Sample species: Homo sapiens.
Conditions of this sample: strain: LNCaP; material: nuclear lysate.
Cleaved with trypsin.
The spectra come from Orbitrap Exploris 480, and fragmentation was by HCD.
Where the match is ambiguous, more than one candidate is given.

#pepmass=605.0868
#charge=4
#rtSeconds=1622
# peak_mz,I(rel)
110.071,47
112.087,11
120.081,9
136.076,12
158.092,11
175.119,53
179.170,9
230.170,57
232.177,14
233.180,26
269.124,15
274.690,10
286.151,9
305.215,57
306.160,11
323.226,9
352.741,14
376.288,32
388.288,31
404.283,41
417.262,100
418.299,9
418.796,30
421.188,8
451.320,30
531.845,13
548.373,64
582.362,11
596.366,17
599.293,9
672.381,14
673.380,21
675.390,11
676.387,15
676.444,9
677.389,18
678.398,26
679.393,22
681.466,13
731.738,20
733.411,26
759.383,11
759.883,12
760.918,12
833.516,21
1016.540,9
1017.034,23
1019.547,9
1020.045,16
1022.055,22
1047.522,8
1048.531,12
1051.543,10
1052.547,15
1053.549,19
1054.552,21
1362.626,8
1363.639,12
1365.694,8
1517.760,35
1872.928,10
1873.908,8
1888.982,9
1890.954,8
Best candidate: [+304.2071]-VK[+304.2071]PEEM[+15.9949]MDERPK[+304.2071] - 0.55; [+304.2071]-VK[+304.2071]PEEMM[+15.9949]DERPK[+304.2071] - 0.45
The doubt is over which residue is modified.
Organism: Homo sapiens
Neutral mass: 2416.318 Da
Peak identities (best match):
- 112.09: immonium R-NH3
- 274.69: y2 2+
- 305.22: intact tag
- 352.74: y3 2+
- 376.29: a1
- 404.28: b1
- 417.26: y4 2+
- 418.80: b2 2+
- 451.32: y1
- 531.85: b4 2+
- 548.37: y2
- 596.37: b5 2+
- 833.52: y4
- 1517.76: y10-CH4SO